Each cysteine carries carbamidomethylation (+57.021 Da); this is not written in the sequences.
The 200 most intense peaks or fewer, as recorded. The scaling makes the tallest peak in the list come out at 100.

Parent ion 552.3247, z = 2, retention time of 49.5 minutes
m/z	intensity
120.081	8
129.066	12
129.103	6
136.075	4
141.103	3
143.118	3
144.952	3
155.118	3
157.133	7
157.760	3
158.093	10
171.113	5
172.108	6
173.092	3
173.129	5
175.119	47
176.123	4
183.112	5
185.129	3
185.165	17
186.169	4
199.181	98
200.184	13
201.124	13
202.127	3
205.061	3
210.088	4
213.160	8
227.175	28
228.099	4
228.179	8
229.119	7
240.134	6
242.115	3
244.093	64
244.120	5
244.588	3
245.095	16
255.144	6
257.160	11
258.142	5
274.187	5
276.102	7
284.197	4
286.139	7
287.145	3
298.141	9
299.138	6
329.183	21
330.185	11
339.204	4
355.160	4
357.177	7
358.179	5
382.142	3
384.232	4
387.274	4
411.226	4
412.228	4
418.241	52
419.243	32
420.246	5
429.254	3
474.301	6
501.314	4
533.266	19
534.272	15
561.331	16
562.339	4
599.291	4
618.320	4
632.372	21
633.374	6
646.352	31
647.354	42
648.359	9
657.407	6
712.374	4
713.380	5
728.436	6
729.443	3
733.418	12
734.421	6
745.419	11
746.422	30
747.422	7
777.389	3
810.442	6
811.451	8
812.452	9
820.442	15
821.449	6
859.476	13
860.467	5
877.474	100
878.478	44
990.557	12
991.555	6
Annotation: y1 (175.12); y2 (274.19); y3 (387.27); y4 (474.30); y5 (561.33); y6 (632.37); y7 (733.42); y9 (877.47); y10 (990.56); b2 (227.18); b3 (284.20); y1-17 (158.09); y2-17 (257.16); b9-18 (812.45); a2 (199.18); internal-LG-28 (143.12); internal-LG (171.11); internal-TA (173.09); internal-SI-28 (173.13); internal-SI-18 (183.11); internal-IV-28 (185.17); internal-SI (201.12); internal-IV (213.16); y1 iso1 (176.12); internal-IV-28 iso1 (186.17); a2 iso1 (200.18); internal-SI iso1 (202.13); b2 iso1 (228.18); y5 iso1 (562.34); y6 iso1 (633.37); y7 iso1 (734.42); y9 iso1 (878.48); y10 iso1 (991.56)
Proposed peptides:
#1 LLGSTASSIVR [high, 99%]
Molecular formula: C47H86N14O16; Precursor error: +0.2 ppm; Intensity explained: 46%; Measured neutral mass: 1102.635 Da; Cleavage: one end was not made by the enzyme; Order taken from the database: none

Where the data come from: Species listed for the study: Candida albicans and Proteus mirabilis HI4320. enzyme=trypsin. These spectra were measured on Q Exactive HF.